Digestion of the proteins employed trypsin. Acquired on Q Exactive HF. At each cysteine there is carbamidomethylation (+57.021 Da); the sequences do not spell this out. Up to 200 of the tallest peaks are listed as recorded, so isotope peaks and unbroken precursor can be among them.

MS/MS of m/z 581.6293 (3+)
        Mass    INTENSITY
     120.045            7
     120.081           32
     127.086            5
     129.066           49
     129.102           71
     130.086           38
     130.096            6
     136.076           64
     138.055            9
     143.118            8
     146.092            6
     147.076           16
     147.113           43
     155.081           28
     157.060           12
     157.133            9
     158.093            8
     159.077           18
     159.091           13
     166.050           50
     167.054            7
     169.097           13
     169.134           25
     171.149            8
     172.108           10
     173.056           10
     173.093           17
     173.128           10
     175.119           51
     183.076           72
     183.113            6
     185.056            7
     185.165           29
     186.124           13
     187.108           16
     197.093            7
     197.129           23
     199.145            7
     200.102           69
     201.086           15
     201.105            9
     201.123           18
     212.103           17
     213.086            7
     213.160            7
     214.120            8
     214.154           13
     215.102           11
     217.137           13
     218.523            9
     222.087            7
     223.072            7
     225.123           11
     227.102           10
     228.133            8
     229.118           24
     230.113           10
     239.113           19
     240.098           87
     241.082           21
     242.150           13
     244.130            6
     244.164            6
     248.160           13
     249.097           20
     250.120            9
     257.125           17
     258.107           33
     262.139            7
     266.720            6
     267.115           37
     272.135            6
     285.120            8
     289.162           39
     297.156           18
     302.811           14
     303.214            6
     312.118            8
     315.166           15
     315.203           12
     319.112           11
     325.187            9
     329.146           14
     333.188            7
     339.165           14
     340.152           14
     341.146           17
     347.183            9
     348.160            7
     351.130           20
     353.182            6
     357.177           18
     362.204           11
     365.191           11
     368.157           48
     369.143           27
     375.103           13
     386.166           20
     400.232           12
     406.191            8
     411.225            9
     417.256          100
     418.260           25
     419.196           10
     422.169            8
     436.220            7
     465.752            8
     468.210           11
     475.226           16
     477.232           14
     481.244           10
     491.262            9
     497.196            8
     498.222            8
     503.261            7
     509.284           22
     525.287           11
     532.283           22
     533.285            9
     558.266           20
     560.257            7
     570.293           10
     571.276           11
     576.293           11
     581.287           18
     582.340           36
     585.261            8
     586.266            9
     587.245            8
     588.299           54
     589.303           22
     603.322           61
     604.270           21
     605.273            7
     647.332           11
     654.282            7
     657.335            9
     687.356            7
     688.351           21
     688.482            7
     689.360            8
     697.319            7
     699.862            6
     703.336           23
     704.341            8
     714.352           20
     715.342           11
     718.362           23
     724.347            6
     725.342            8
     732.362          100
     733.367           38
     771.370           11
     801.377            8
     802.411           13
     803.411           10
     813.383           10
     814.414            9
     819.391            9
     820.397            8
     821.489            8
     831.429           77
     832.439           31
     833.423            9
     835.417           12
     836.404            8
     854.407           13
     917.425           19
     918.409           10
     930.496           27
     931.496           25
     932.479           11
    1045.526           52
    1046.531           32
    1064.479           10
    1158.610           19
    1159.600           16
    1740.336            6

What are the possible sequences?
#1 AQEQQIDVVEADNRK	99%

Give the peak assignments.
147.11 [y1 +K], 303.21 [y2 +R], 417.26 [y3 +N], 532.28 [y4 +D], 603.32 [y5 +A], 732.36 [y6 +E], 831.43 [y7 +V], 930.50 [y8 +V], 465.75 [y8(2+)], 1045.53 [y9 +D], 1158.61 [y10 +I], 200.10 [b2 +AQ], 329.15 [b3 +E], 585.26 [b5 +QQ], 129.10 [y1-H2O], 130.09 [y1-NH3], 400.23 [y3-NH3], 714.35 [y6-H2O], 715.34 [y6-NH3], 183.08 [b2-NH3], 312.12 [b3-NH3], 172.11 [a2], 357.18 [QID internal], 368.16 [QEQ-H2O internal], 386.17 [QEQ internal], 201.11 [b2 isotope], 418.26 [y3 isotope], 533.29 [y4 isotope], 733.37 [y6 isotope], 832.44 [y7 isotope], 931.50 [y8 isotope], 1046.53 [y9 isotope]

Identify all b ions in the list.
b2, b3 and b5.

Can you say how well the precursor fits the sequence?
Taking 581.6271 as the calculated m/z, the error equals +3.8 ppm.

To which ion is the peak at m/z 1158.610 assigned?
m/z 1158.610 is identified as y10, representing the last 10 residues (IDVVEADNRK), charge 1+.

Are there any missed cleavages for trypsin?
1 (after R14).